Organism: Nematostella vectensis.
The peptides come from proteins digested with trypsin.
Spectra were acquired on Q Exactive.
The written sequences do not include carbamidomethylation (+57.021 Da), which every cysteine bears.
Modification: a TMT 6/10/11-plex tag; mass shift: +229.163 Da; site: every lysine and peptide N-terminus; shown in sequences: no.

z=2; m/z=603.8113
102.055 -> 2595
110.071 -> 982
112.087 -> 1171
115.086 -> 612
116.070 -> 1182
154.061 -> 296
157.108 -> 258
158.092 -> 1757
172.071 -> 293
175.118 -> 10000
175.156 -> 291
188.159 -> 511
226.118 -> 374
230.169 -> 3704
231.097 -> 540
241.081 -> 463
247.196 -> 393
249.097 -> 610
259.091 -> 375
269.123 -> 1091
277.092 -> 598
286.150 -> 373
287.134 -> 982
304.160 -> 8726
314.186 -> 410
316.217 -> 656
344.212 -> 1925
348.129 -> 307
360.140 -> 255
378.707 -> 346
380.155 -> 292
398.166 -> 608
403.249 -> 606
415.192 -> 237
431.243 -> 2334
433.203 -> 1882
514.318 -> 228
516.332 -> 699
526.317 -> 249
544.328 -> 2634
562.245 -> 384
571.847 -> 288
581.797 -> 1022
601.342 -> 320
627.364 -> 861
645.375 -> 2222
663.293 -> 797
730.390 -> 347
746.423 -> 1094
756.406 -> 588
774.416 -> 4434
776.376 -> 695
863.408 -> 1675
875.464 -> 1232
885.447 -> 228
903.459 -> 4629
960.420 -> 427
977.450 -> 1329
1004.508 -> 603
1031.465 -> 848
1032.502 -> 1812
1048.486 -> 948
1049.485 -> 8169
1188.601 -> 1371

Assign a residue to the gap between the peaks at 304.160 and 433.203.
The residue matching the gap of 129.043 is glutamate (E), residue mass 129.043.

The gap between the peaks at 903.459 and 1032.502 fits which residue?
The spacing comes out at 129.043. That corresponds to glutamate (E), residue mass 129.043.

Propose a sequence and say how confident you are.
  NSLTEEER, probability 99%

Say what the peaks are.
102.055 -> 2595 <Imm-E>
110.071 -> 982 <unassigned>
112.087 -> 1171 <Imm-R-NH3>
115.086 -> 612 <unassigned>
116.070 -> 1182 <unassigned>
154.061 -> 296 <unassigned>
157.108 -> 258 <y(1)-H2O>
158.092 -> 1757 <y(1)-NH3>
172.071 -> 293 <unassigned>
175.118 -> 10000 <y(1)>
175.156 -> 291 <unassigned>
188.159 -> 511 <unassigned>
226.118 -> 374 <unassigned>
230.169 -> 3704 <tag ion>
231.097 -> 540 <int. TE>
241.081 -> 463 <int. EE-H2O>
247.196 -> 393 <unassigned>
249.097 -> 610 <unassigned>
259.091 -> 375 <int. EE>
269.123 -> 1091 <unassigned>
277.092 -> 598 <unassigned>
286.150 -> 373 <y(2)-H2O>
287.134 -> 982 <y(2)-NH3>
304.160 -> 8726 <y(2)>
314.186 -> 410 <unassigned>
316.217 -> 656 <a(1)>
344.212 -> 1925 <b(1)>
348.129 -> 307 <unassigned>
360.140 -> 255 <int. TEE>
378.707 -> 346 <unassigned>
380.155 -> 292 <unassigned>
398.166 -> 608 <unassigned>
403.249 -> 606 <a(2)>
415.192 -> 237 <y(3)-H2O>
431.243 -> 2334 <b(2)>
433.203 -> 1882 <y(3)>
514.318 -> 228 <unassigned>
516.332 -> 699 <a(3)>
526.317 -> 249 <b(3)-H2O>
544.328 -> 2634 <b(3)>
562.245 -> 384 <y(4)>
571.847 -> 288 <unassigned>
581.797 -> 1022 <unassigned>
601.342 -> 320 <unassigned>
627.364 -> 861 <b(4)-H2O>
645.375 -> 2222 <b(4)>
663.293 -> 797 <y(5)>
730.390 -> 347 <unassigned>
746.423 -> 1094 <a(5)>
756.406 -> 588 <b(5)-H2O>
774.416 -> 4434 <b(5)>
776.376 -> 695 <y(6)>
863.408 -> 1675 <y(7)>
875.464 -> 1232 <a(6)>
885.447 -> 228 <b(6)-H2O>
903.459 -> 4629 <b(6)>
960.420 -> 427 <unassigned>
977.450 -> 1329 <unassigned>
1004.508 -> 603 <a(7)>
1031.465 -> 848 <unassigned>
1032.502 -> 1812 <b(7)>
1048.486 -> 948 <unassigned>
1049.485 -> 8169 <unassigned>
1188.601 -> 1371 <unassigned>

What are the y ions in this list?
y1, y2, y3, y4, y5, y6 and y7.

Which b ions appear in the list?
b1, b2, b3, b4, b5, b6 and b7.